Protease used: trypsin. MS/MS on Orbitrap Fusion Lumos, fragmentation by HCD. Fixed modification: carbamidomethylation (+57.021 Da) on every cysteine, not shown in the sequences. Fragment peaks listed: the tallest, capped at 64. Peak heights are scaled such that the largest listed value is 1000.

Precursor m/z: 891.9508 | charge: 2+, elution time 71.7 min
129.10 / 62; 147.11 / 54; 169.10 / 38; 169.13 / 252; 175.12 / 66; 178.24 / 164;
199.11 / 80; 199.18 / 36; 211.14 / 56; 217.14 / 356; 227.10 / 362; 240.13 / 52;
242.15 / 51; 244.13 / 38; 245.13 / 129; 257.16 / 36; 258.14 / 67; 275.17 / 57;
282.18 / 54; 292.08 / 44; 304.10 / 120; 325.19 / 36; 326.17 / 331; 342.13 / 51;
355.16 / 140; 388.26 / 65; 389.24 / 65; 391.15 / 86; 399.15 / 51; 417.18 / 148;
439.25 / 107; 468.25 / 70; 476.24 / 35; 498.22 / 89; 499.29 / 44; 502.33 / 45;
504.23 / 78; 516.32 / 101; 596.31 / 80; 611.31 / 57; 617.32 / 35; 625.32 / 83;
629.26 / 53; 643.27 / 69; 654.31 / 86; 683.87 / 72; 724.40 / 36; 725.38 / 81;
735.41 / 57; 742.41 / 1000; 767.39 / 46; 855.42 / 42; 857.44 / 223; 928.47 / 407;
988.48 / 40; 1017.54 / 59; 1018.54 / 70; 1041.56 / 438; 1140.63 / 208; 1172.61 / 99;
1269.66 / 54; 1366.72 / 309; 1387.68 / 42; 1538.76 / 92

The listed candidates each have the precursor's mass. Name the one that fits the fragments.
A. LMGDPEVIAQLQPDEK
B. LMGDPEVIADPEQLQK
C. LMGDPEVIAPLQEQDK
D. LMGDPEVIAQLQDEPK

B, namely LMGDPEVIADPEQLQK. The b and y ion matches total 13 for A, 17 for B, 13 for C and 13 for D.

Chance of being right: 99%
Matched peaks: 147.11 -> y1 | 275.17 -> y2 | 388.26 -> y3 | 516.32 -> y4 | 742.41 -> y6 | 857.44 -> y7 | 928.47 -> y8 | 1041.56 -> y9 | 1140.63 -> y10 | 1269.66 -> y11 | 1366.72 -> y12 | 683.87 -> y12 2+ | 1538.76 -> y14 | 245.13 -> b2 | 417.18 -> b4 | 643.27 -> b6 | 855.42 -> b8 | 129.10 -> y1-H2O | 257.16 -> y2-H2O | 258.14 -> y2-NH3 | 499.29 -> y4-NH3 | 724.40 -> y6-H2O | 725.38 -> y6-NH3 | 217.14 -> a2 | 199.11 -> internal PE-CO | 227.10 -> internal PE | 242.15 -> internal QL | 304.10 -> internal MGD | 326.17 -> internal PEV | 342.13 -> internal DPE | 355.16 -> internal PEQ | 399.15 -> internal GDPE | 439.25 -> internal PEVI | 468.25 -> internal PEQL | 625.32 -> internal PEVIAD